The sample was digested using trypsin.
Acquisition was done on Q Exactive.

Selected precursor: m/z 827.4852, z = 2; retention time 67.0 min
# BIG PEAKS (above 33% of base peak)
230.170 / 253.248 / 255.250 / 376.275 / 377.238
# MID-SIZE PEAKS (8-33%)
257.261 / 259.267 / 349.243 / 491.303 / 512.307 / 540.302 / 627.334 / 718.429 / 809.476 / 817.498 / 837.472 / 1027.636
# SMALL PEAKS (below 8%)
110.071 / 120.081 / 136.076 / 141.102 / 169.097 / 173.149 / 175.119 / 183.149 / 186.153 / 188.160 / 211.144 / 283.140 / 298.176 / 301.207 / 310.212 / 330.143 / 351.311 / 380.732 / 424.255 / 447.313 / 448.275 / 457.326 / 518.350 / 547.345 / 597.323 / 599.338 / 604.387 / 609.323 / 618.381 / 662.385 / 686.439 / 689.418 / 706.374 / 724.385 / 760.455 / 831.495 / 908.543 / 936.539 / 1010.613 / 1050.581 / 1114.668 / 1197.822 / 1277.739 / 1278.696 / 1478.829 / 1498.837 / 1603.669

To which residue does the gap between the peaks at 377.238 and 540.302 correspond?
Observed difference: 163.064. Matching residue: tyrosine (Y). Residue mass: 163.063.

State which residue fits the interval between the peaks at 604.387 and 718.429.
Gap 114.042: asparagine (N), residue mass 114.043.

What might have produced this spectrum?
[+229.1629]-FYSPIVNIDK[+229.1629]
Chance of being right: 0.99
Alternatives: none in contention

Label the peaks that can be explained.
whole tag 230.17, b1 377.24, y1 376.28, b3 627.33, b2 540.30, a1 349.24, a2 512.31, b5 837.47, y7 1027.64, y4 718.43, y2 491.30, y5 817.50, a5 809.48, a3 599.34, b6 936.54, b7 1050.58, y3 604.39, b3-18 609.32, int(PIV) 310.21, int(PIVN) 424.26, b9 1278.70, int(SPI) 298.18, a6 908.54, b4-18 706.37, Y immonium 136.08, y9 1277.74, y8 1114.67, b4 724.39, y7-17 1010.61, F immonium 120.08

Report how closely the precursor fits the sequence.
Expected m/z 827.4844; deviation +0.9 ppm.

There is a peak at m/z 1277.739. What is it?
The ion y9 accounts for m/z 1277.739: the last 9 residues (YSPIVNIDK), charge 1+.